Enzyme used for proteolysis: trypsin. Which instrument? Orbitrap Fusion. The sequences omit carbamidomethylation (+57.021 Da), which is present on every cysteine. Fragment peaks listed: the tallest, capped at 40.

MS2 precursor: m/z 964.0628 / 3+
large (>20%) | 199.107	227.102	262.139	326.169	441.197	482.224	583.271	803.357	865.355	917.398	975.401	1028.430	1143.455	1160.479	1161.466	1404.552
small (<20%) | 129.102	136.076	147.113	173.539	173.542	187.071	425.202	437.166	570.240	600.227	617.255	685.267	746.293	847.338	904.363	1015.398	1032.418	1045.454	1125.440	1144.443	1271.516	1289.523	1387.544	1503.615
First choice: KDDSGNETGAGEPEVDEDQNGYTGYDK - 0.99
Chemical formula: C117H172N32O54; Theoretical neutral mass: 2889.1697 Da; Precursor mass error: -1.1 ppm; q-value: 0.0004
Peaks accounted for: y1 (147.113), y2 (262.139), y3 (425.202), y4 (482.224), y5 (583.271), y7 (803.357), y8 (917.398), y9 (1045.454), y10 (1160.479), y11 (1289.523), y12 (1404.552), y13 (1503.615), y15^2 (865.355), b6 (617.255), b7 (746.293), b8 (847.338), b9 (904.363), b10 (975.401), b11 (1032.418), b12 (1161.466), b14 (1387.544), y1-H2O (129.102), y9-NH3 (1028.430), y11-H2O (1271.516), b2-NH3 (227.102), b6-NH3 (600.227), b11-NH3 (1015.398), b12-H2O (1143.455), b12-NH3 (1144.443), int GE (187.071), int PEV (326.169), int TGYD (437.166), int PEVD (441.197), int PEVDE (570.240), int PEVDED (685.267), Imm-Y (136.076)